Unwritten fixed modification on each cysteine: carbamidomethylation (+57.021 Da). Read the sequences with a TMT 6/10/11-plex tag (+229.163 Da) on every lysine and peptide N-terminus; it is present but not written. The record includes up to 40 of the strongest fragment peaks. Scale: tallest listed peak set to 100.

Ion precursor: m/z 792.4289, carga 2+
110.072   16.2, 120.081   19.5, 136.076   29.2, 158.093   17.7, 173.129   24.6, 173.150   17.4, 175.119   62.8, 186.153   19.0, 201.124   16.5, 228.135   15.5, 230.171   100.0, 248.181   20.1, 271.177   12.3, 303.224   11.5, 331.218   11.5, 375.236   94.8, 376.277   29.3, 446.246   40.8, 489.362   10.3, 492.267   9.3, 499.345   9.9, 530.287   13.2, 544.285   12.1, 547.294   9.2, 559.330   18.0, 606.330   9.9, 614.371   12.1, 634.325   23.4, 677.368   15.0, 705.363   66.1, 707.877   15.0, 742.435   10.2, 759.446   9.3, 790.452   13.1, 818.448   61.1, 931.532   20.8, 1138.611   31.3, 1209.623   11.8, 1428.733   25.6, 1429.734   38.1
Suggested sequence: TN[Deamidated]TSALLYDSLR, very high
Modifications: deamidation on N2
Bonds covered: 9 of 11
Matched peaks: {"y1 +R": 175.119, "y3 +SL": 375.236, "y10": 1138.611, "b1 +T": 331.218, "b2 +N[Deamidated]": 446.246, "b3 +T": 547.294, "b4 +S": 634.325, "b5 +A": 705.363, "b6 +L": 818.448, "b7 +L": 931.532, "b9 +YD": 1209.623, "y1-NH3": 158.093, "y2-NH3": 271.177, "a1": 303.224, "a4": 606.330, "a5": 677.368, "a6": 790.452, "internal SL-CO": 173.129, "internal SL": 201.124, "Imm-Y": 136.076, "cleaved tag": 230.171}

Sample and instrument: Derived from Mus musculus. Experimental condition: strain: C57BL/6J; material: pancreatic islets.